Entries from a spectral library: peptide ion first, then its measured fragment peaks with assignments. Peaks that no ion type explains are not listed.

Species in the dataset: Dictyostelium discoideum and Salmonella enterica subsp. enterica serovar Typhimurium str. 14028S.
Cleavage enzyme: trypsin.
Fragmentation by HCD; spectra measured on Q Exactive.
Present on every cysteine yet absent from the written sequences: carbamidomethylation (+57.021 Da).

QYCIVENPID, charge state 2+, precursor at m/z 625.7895
183.15; 100% [internal PI-CO]
136.07; 48% [imm. Y]
344.18; 47% [y3]
435.13; 45% [b3-NH3]
452.16; 34% [b3]
664.31; 32% [b5]
565.24; 30% [b4]
890.37; 28% [b7-NH3]
211.14; 28% [internal PI]
793.35; 26% [b6]
548.22; 24% [b4-NH3]
244.09; 24% [internal EN]
889.38; 23% [b7-H2O]
343.16; 20% [internal VEN]
547.23; 20% [b4-H2O]
133.04; 17% [imm. C(cam)]
647.29; 16% [b5-NH3]
226.08; 16% [internal EN-H2O]
646.30; 13% [b5-H2O]
102.05; 13% [imm. E]
247.13; 12% [y2]
274.12; 12% [b2-H2O]
775.34; 7% [b6-H2O]
264.13; 7% [a2]
229.12; 6% [y2-H2O]
326.17; 6% [y3-H2O]
437.18; 6% [internal YCI]
292.13; 5% [b2]
101.07; 5% [a1]
Certainty: 0.99

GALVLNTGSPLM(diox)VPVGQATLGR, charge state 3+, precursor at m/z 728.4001
898.51; 100% [y9]
702.39; 49% [y7]
242.15; 31% [b3]
449.76; 29% [y9++]
169.13; 22% [internal VP-CO]
374.17; 20% [internal PLM(diox)]
801.46; 14% [y8]
341.22; 13% [b4]
197.13; 13% [internal VP]
473.24; 9% [internal PLM(diox)V]
446.27; 9% [y4]
175.12; 9% [y1]
517.31; 8% [y5]
997.57; 7% [y10]
645.36; 7% [y6]
796.42; 6% [b9-NH3]
1160.60; 6% [y11]
313.22; 5% [a4]
1186.61; 4% [b12]
499.29; 3% [y10++]
232.14; 3% [y2]
795.43; 3% [b9-H2O]
228.13; 3% [internal LN]
454.30; 3% [b5]
183.15; 2% [internal PL-CO]
382.21; 2% [internal PVGQ]
211.14; 2% [internal PL]
1169.58; 2% [b12-NH3]
101.07; 2% [a2]
Certainty: 0.90

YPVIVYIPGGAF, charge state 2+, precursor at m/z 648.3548
120.08; 100% [imm. F]
166.09; 95% [y1]
448.22; 73% [y5]
212.10; 69% [internal PGG]
283.14; 46% [internal PGGA]
572.34; 42% [b5]
310.21; 37% [internal PVI]
735.40; 36% [b6]
376.22; 16% [internal IVY]
237.12; 15% [y2]
473.27; 15% [b4]
136.08; 15% [imm. Y]
155.08; 15% [internal PG]
197.13; 13% [internal PV]
360.19; 13% [b3]
848.49; 8% [b7]
685.42; 8% [internal PVIVYI]
544.35; 8% [a5]
263.14; 8% [internal VY]
127.09; 7% [internal PG-CO]
Certainty: 0.99